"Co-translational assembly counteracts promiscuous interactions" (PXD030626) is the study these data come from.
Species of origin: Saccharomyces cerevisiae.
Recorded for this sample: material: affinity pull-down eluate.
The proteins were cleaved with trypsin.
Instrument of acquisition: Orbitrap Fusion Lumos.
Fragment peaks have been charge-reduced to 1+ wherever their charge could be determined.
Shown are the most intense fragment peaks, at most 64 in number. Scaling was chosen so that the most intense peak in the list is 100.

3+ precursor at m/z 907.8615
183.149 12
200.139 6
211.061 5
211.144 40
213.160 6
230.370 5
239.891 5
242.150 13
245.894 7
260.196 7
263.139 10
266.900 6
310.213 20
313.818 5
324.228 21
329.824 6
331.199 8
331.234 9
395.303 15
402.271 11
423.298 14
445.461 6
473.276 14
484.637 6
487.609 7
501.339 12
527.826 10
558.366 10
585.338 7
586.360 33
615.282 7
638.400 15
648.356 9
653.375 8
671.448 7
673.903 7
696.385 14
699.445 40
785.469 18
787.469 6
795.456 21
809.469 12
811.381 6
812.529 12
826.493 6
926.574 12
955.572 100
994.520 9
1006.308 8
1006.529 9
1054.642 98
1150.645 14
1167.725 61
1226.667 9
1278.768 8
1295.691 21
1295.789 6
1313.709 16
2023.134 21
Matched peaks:
260.196: y2 +IK
331.234: y3 +A
402.271: y4 +A
501.339: y5 +V
638.400: y6 +H
785.469: y7 +F
955.572: y9 +GL
1054.642: y10 +V
527.826: y10^2
1167.725: y11 +I
1295.789: y12 +Q
2023.134: y19
211.144: b2 +LP
324.228: b3 +L
423.298: b4 +V
586.360: b5 +Y
699.445: b6 +I
812.529: b7 +L
926.574: b8 +N
1226.667: b11 +NEG
1313.709: b12 +S
1278.768: y12-NH3
1295.691: b12-H2O
183.149: a2
395.303: a4
558.366: a5
671.448: a6
213.160: internal-LV
242.150: internal-LQ
263.139: internal-VY
310.213: internal-PLV
473.276: internal-PLVY
Top candidate: LPLVYILNNEGSLQIVGLFHVAAIK, 98%
Monoisotopic mass: 2720.5629 Da
Explained intensity: 76%
Backbone bonds with an ion: 19 of 24
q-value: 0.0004
Protein's organism: Saccharomyces cerevisiae
Neutral mass: 2720.563 Da